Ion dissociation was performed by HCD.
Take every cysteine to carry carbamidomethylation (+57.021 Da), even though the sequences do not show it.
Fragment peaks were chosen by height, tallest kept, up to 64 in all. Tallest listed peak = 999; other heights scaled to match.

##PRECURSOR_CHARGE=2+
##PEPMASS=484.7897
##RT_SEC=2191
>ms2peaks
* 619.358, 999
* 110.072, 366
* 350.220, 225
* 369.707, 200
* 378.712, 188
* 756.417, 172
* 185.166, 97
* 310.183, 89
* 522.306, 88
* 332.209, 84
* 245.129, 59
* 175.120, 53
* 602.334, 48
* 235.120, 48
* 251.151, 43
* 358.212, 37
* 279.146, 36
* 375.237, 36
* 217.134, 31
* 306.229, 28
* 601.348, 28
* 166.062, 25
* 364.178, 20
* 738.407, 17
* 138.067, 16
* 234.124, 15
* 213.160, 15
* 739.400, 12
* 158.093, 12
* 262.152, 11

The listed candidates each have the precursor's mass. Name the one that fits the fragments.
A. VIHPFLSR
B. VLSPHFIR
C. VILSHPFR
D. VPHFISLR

Choice A (VIHPFLSR). b and y ions matched in the spectrum: 10 for A, 4 for B, 4 for C and 2 for D.

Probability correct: 0.99
Assignments:
619.36: y5
110.07: imm(H)
350.22: b3
369.71: y6-H2O²⁺
378.71: y6²⁺
756.42: y6
185.17: a2
310.18: y5²⁺
522.31: y4
332.21: b3-H2O
245.13: y2-NH3
175.12: y1
602.33: y5-NH3
235.12: internal HP
251.15: internal IH
358.21: y3-NH3
375.24: y3
601.35: y5-H2O
738.41: y6-H2O
213.16: b2
158.09: y1-NH3
262.15: y2